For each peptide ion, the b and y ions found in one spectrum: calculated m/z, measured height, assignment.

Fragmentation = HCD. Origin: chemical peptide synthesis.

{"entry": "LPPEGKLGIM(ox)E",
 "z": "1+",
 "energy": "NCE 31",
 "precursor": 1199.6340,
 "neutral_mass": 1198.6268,
 "ions": {"211.144": [22.7, "b2"], "295.096": [6.3, "y2"], "437.239": [7.0, "b4"], "494.261": [9.8, "b5"], "578.285": [6.6, "y5"], "622.356": [68.1, "b6"], "706.380": [12.2, "y6"], "735.440": [71.9, "b7"], "763.402": [24.7, "y7"], "792.461": [68.6, "b8"], "905.545": [100.0, "b9"], "989.497": [44.1, "y9"], "1052.581": [12.3, "b10"], "1086.550": [67.0, "y10"]}}

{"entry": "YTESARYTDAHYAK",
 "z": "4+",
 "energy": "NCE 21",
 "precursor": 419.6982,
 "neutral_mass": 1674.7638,
 "ions": {"147.113": [6.7, "y1"], "218.150": [2.2, "y2"], "259.640": [1.7, "y4++"], "265.118": [12.2, "b2"], "295.158": [27.5, "y5++"], "381.213": [7.5, "y3"], "399.200": [1.6, "y10+++"], "428.211": [10.5, "y11+++"], "471.225": [42.9, "y12+++"], "504.907": [100.0, "y13+++"], "510.560": [1.5, "b13+++"], "518.272": [1.5, "y4"], "544.238": [4.3, "b9++"], "589.309": [2.3, "y5"], "598.296": [5.3, "y10++"], "641.812": [53.4, "y11++"], "706.334": [7.2, "y12++"]}}

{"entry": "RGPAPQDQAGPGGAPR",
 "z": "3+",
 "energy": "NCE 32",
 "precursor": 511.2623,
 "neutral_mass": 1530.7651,
 "ions": {"172.108": [1.2, "y3++"], "175.119": [1.5, "y1"], "191.614": [0.3, "b4++"], "214.130": [0.9, "b2"], "229.130": [0.4, "y5++"], "240.140": [5.4, "b5++"], "272.172": [7.3, "y2"], "277.656": [77.6, "y6++"], "304.169": [7.0, "b6++"], "306.167": [16.3, "y7++"], "311.183": [1.0, "b3"], "341.685": [0.8, "y8++"], "343.209": [2.9, "y3"], "361.683": [14.1, "b7++"], "382.220": [100.0, "b4"], "400.230": [13.7, "y4"], "405.714": [0.8, "y9++"], "425.712": [11.7, "b8++"], "457.252": [48.4, "y5"], "461.230": [23.5, "b9++"], "479.272": [2.7, "b5"], "489.741": [7.8, "b10++"], "538.268": [0.7, "b11++"], "554.305": [79.0, "y6"], "566.778": [0.9, "b12++"], "575.784": [4.1, "y12++"], "595.289": [1.0, "b13++"], "607.331": [33.9, "b6"], "611.326": [89.1, "y7"], "682.363": [44.8, "y8"], "722.358": [27.8, "b7"], "810.422": [6.0, "y9"], "850.417": [16.0, "b8"], "921.454": [12.8, "b9"], "925.449": [8.4, "y10"], "978.475": [18.8, "b10"], "1053.507": [0.6, "y11"]}}

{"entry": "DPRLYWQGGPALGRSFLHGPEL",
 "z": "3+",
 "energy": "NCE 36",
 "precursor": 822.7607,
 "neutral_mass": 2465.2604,
 "ions": {"132.102": [6.6, "y1"], "213.087": [2.1, "b2"], "261.145": [10.0, "y2"], "358.197": [100.0, "y3"], "415.219": [64.8, "y4"], "552.278": [42.3, "y5"], "556.796": [2.4, "y10++"], "613.338": [3.3, "y11++"], "645.336": [6.3, "b5"], "665.362": [26.4, "y6"], "697.383": [5.9, "y13++"], "754.404": [3.7, "y15++"], "784.410": [73.9, "b14++"], "812.430": [3.4, "y7"], "958.002": [4.0, "b17++"], "1049.547": [2.3, "y19++"], "1055.563": [5.3, "y9"], "1073.516": [3.1, "b9"], "1112.585": [7.6, "y10"], "1127.598": [4.2, "y20++"], "1225.669": [1.9, "y11"]}}

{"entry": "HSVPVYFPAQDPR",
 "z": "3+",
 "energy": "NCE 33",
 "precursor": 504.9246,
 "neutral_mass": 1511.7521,
 "ions": {"175.119": [6.3, "y1"], "211.113": [0.5, "b4++"], "225.098": [8.3, "b2"], "272.172": [100.0, "y2"], "324.167": [16.4, "b3"], "342.177": [6.1, "y6++"], "342.179": [6.1, "b6++"], "387.199": [0.5, "y3"], "415.711": [0.8, "y7++"], "415.713": [0.8, "b7++"], "421.219": [2.1, "b4"], "515.257": [3.6, "y4"], "520.288": [25.9, "b5"], "586.294": [7.3, "y5"], "683.347": [68.6, "y6"], "683.351": [68.6, "b6"], "830.416": [7.4, "y7"], "830.420": [7.4, "b7"], "993.479": [1.3, "y8"]}}

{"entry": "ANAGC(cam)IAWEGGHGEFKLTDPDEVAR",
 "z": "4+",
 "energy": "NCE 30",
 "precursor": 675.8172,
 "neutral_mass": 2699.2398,
 "ions": {"175.119": [20.6, "y1"], "186.087": [64.7, "b2"], "257.124": [14.9, "b3"], "314.146": [10.5, "b4"], "343.677": [6.2, "y6++"], "345.224": [4.4, "y3"], "474.267": [13.9, "y4"], "508.256": [5.9, "y9++"], "572.304": [12.0, "y10++"], "576.616": [6.6, "y16+++"], "619.631": [7.0, "y17+++"], "645.838": [6.9, "y11++"], "681.657": [26.4, "y18+++"], "686.347": [100.0, "y6"], "705.336": [46.7, "y19+++"], "738.870": [13.0, "y13++"], "743.031": [14.1, "y20+++"], "796.374": [12.2, "y21+++"], "801.374": [21.5, "y7"], "807.400": [18.8, "y14++"], "815.381": [20.4, "y22+++"], "835.910": [10.2, "y15++"], "839.061": [20.9, "y23+++"], "864.421": [43.3, "y16++"], "902.421": [30.2, "y8"], "928.942": [35.0, "y17++"], "1015.505": [16.1, "y9"], "1021.982": [38.1, "y18++"], "1057.500": [42.6, "y19++"], "1114.043": [8.9, "y20++"]}}

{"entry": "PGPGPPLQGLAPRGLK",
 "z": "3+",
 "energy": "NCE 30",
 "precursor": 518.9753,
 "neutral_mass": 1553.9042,
 "ions": {"147.113": [19.7, "y1"], "155.081": [47.7, "b2"], "252.134": [30.1, "b3"], "285.690": [7.1, "y5++"], "309.156": [26.3, "b4"], "321.208": [9.7, "y6++"], "406.208": [45.2, "b5"], "406.261": [11.9, "y8++"], "470.290": [13.5, "y9++"], "503.261": [9.5, "b6"], "570.372": [48.4, "y5"], "575.359": [16.7, "y11++"], "616.345": [38.0, "b7"], "623.885": [85.0, "y12++"], "641.409": [37.6, "y6"], "648.365": [10.2, "b14++"], "652.396": [42.4, "y13++"], "700.922": [73.5, "y14++"], "704.907": [8.4, "b15++"], "729.433": [100.0, "y15++"], "744.404": [7.2, "b8"], "754.493": [10.9, "y7"], "801.425": [18.7, "b9"], "811.515": [70.1, "y8"], "939.573": [25.0, "y9"]}}

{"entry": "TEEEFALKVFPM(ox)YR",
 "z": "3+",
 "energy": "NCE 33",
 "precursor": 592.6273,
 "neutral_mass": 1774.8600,
 "ions": {"175.119": [30.1, "y1"], "231.098": [100.0, "b2"], "291.639": [13.2, "y4++"], "360.140": [12.4, "b3"], "478.755": [17.9, "y7++"], "535.297": [21.7, "y8++"], "570.815": [14.4, "y9++"], "582.270": [71.5, "y4"], "644.350": [45.5, "y10++"], "708.871": [25.6, "y11++"], "729.339": [77.9, "y5"], "773.392": [97.6, "y12++"], "828.407": [67.4, "y6"], "837.913": [22.1, "y13++"], "956.502": [42.8, "y7"]}}

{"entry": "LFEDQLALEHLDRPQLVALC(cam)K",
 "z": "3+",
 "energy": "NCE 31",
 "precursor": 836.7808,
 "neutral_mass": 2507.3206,
 "ions": {"147.113": [38.3, "y1"], "261.160": [86.1, "b2"], "307.143": [100.0, "y2"], "390.202": [15.0, "b3"], "420.228": [35.1, "y3"], "491.265": [50.0, "y4"], "505.229": [19.0, "b4"], "542.818": [7.1, "y9++"], "590.333": [12.9, "y5"], "600.332": [4.8, "y10++"], "633.288": [16.1, "b5"], "656.874": [8.3, "y11++"], "703.417": [9.1, "y6"], "725.403": [34.8, "y12++"], "746.372": [9.0, "b6"], "789.925": [26.5, "y13++"], "817.409": [6.2, "b7"], "846.467": [36.9, "y14++"], "881.985": [78.5, "y15++"], "903.463": [4.5, "b15++"], "928.528": [9.8, "y8"], "938.527": [37.7, "y16++"], "1002.557": [22.4, "y17++"], "1009.539": [4.7, "b17++"], "1045.057": [10.0, "b18++"], "1060.070": [29.4, "y18++"], "1084.630": [19.9, "y9"], "1198.126": [7.1, "y20++"], "1199.656": [16.7, "y10"], "1309.679": [4.7, "b11"], "1312.741": [8.8, "y11"], "1449.799": [10.7, "y12"], "1578.842": [7.9, "y13"]}}

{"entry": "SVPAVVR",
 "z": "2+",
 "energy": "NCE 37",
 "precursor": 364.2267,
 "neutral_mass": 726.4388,
 "ions": {"175.119": [35.6, "y1"], "187.108": [5.2, "b2"], "271.176": [10.4, "y5++"], "274.187": [10.1, "y2"], "373.256": [36.1, "y3"], "444.293": [100.0, "y4"], "541.346": [48.6, "y5"]}}

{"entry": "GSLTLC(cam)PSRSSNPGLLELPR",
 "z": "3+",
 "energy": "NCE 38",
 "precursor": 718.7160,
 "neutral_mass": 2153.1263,
 "ions": {"145.061": [5.0, "b2"], "175.119": [71.5, "y1"], "258.145": [18.1, "b3"], "272.172": [25.4, "y2"], "359.193": [23.4, "b4"], "385.256": [39.3, "y3"], "447.774": [6.1, "y8++"], "514.298": [23.1, "y4"], "627.382": [29.4, "y5"], "713.394": [8.6, "y13++"], "740.466": [14.7, "y6"], "761.920": [100.0, "y14++"], "797.488": [24.4, "y7"], "841.936": [98.5, "y15++"], "894.541": [46.5, "y8"], "898.478": [61.2, "y16++"], "949.002": [45.6, "y17++"], "1008.584": [8.0, "y9"], "1095.616": [10.1, "y10"], "1182.648": [15.3, "y11"], "1260.600": [7.3, "b12"]}}

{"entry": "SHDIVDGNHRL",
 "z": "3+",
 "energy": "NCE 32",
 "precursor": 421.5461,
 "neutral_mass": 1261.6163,
 "ions": {"132.102": [4.2, "y1"], "213.135": [20.4, "y3++"], "225.098": [99.3, "b2"], "270.156": [8.4, "y4++"], "288.203": [24.6, "y2"], "298.667": [34.1, "y5++"], "334.156": [0.9, "b6++"], "340.125": [100.0, "b3"], "356.180": [21.6, "y6++"], "405.714": [19.9, "y7++"], "425.262": [38.3, "y3"], "453.209": [67.5, "b4"], "462.257": [4.3, "y8++"], "519.770": [9.4, "y9++"], "539.305": [18.3, "y4"], "552.278": [11.7, "b5"], "588.299": [2.3, "y10++"], "596.326": [60.3, "y5"], "667.305": [6.3, "b6"], "711.353": [89.2, "y6"], "724.326": [3.9, "b7"], "810.422": [36.8, "y7"], "838.369": [1.5, "b8"], "923.506": [1.5, "y8"]}}

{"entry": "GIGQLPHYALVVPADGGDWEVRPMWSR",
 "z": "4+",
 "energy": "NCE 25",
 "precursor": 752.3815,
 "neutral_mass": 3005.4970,
 "ions": {"171.113": [2.9, "b2"], "175.119": [1.3, "y1"], "228.134": [1.1, "b3"], "356.193": [0.7, "b4"], "466.250": [1.4, "y7++"], "525.790": [6.5, "b10++"], "566.330": [1.1, "b6"], "575.324": [19.6, "b11++"], "586.939": [63.2, "y15+++"], "619.962": [7.8, "y16+++"], "623.811": [3.9, "y9++"], "624.859": [6.5, "b12++"], "673.385": [0.7, "b13++"], "676.324": [0.8, "y5"], "709.835": [0.6, "y11++"], "738.346": [9.0, "y12++"], "795.860": [7.9, "y13++"], "814.399": [0.8, "y21+++"], "831.378": [7.2, "y14++"], "846.750": [1.9, "y22+++"], "866.452": [1.9, "b8"], "879.904": [100.0, "y15++"], "884.444": [2.2, "y23+++"], "915.792": [1.2, "b25+++"], "927.131": [2.5, "y24+++"], "929.439": [7.0, "y16++"], "931.493": [1.1, "y7"], "937.489": [2.7, "b9"], "946.138": [6.9, "y25+++"], "978.973": [1.3, "y17++"], "1035.515": [1.9, "y18++"], "1050.573": [7.7, "b10"], "1149.641": [14.7, "b11"], "1248.710": [12.0, "b12"]}}

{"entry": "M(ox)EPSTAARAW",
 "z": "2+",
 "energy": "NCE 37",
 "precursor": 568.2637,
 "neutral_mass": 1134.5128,
 "ions": {"205.097": [11.8, "y1"], "276.134": [2.6, "y2"], "277.085": [9.0, "b2"], "430.225": [9.2, "y8++"], "432.235": [4.1, "y3"], "503.272": [9.2, "y4"], "574.310": [13.3, "y5"], "675.357": [20.4, "y6"], "762.389": [33.0, "y7"], "859.442": [100.0, "y8"], "988.485": [2.6, "y9"]}}